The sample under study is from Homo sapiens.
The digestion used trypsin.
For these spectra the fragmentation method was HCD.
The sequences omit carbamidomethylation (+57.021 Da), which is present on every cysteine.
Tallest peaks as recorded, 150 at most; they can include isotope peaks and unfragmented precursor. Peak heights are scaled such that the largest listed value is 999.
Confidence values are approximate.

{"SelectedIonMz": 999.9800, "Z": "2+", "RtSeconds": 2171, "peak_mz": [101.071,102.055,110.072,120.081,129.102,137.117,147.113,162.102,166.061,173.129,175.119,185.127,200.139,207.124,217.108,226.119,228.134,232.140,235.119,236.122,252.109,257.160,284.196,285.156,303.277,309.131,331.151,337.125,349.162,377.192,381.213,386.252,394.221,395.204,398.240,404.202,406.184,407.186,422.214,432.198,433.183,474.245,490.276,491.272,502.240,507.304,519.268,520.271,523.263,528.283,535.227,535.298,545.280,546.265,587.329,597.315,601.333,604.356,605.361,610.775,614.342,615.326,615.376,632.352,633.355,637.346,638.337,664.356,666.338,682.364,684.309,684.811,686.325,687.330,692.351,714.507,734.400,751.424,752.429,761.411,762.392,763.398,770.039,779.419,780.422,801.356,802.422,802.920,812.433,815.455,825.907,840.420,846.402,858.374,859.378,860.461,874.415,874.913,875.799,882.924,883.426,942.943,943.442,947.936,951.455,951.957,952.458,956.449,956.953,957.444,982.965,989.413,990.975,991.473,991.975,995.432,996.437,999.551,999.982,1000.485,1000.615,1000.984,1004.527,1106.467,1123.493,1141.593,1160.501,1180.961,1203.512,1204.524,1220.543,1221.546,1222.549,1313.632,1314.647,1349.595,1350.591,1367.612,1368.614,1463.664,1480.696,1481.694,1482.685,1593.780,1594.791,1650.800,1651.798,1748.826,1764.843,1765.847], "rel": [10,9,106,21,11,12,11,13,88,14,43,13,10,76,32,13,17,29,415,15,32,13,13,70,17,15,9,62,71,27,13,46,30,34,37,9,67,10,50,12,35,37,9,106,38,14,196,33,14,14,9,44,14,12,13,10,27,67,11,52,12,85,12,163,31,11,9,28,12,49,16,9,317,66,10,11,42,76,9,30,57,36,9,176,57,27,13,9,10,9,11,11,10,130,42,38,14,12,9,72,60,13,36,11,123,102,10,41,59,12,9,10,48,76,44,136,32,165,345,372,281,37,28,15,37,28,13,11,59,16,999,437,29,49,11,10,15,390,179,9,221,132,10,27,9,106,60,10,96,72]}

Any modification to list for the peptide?
No reportable modification.

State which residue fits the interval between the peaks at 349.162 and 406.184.
The two peaks differ by 57.022; this matches glycine (G), residue mass 57.021.

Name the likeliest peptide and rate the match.
PHNGLLFPQHGDYQYGR - 99%

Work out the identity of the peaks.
[(101.071, "Q immonium"), (110.072, "H immonium"), (120.081, "F immonium"), (175.119, "y1"), (207.124, "a2"), (217.108, "b2-H2O"), (226.119, "int(PQ)"), (232.140, "y2"), (235.119, "b2"), (236.122, "b2 isotope"), (252.109, "int(HN)"), (284.196, "int(GLL)"), (285.156, "int(NGL)"), (309.131, "int(HNG)"), (331.151, "b3-H2O"), (349.162, "b3"), (377.192, "y3-H2O"), (395.204, "y3"), (398.240, "int(NGLL)"), (406.184, "b4"), (407.186, "b4 isotope"), (422.214, "int(HNGL)"), (491.272, "a5"), (502.240, "b5-NH3"), (519.268, "b5"), (520.271, "b5 isotope"), (523.263, "y4"), (535.227, "int(PQHGD)"), (604.356, "a6"), (605.361, "a6 isotope"), (610.775, "y10++"), (614.342, "b6-H2O"), (615.326, "b6-NH3"), (632.352, "b6"), (633.355, "b6 isotope"), (684.309, "y11++"), (684.811, "y11++ isotope"), (686.325, "y5"), (687.330, "y5 isotope"), (751.424, "a7"), (752.429, "a7 isotope"), (761.411, "b7-H2O"), (762.392, "b7-NH3"), (763.398, "b7-NH3 isotope"), (779.419, "b7"), (780.422, "b7 isotope"), (801.356, "y6"), (825.907, "y14++"), (858.374, "y7"), (859.378, "y7 isotope"), (874.415, "y15-NH3++"), (874.913, "y15-NH3++ isotope"), (882.924, "y15++"), (883.426, "y15++ isotope"), (942.943, "y16-NH3++"), (951.455, "y16++"), (951.957, "y16++ isotope"), (952.458, "y16++ 2nd isotope"), (990.975, "precursor-H2O++"), (991.473, "precursor-NH3++"), (991.975, "precursor-NH3++ isotope"), (995.432, "y8"), (996.437, "y8 isotope"), (999.982, "precursor++"), (1000.485, "precursor++ isotope"), (1000.984, "precursor++ 2nd isotope"), (1004.527, "b9"), (1106.467, "y9-NH3"), (1123.493, "y9"), (1141.593, "b10"), (1203.512, "y10-NH3"), (1204.524, "y10-NH3 isotope"), (1220.543, "y10"), (1221.546, "y10 isotope"), (1222.549, "y10 2nd isotope"), (1313.632, "b12"), (1349.595, "y11-H2O"), (1350.591, "y11-NH3"), (1367.612, "y11"), (1368.614, "y11 isotope"), (1463.664, "y12-NH3"), (1480.696, "y12"), (1481.694, "y12 isotope"), (1482.685, "y12 2nd isotope"), (1593.780, "y13"), (1594.791, "y13 isotope"), (1650.800, "y14"), (1651.798, "y14 isotope"), (1764.843, "y15"), (1765.847, "y15 isotope")]

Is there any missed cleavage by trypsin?
Zero.

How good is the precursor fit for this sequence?
From the calculated m/z, 999.9821, an error of -2.1 ppm follows.

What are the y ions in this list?
y1, y2, y3, y4, y5, y6, y7, y8, y9, y10, y11, y12, y13, y14, y15 and y16.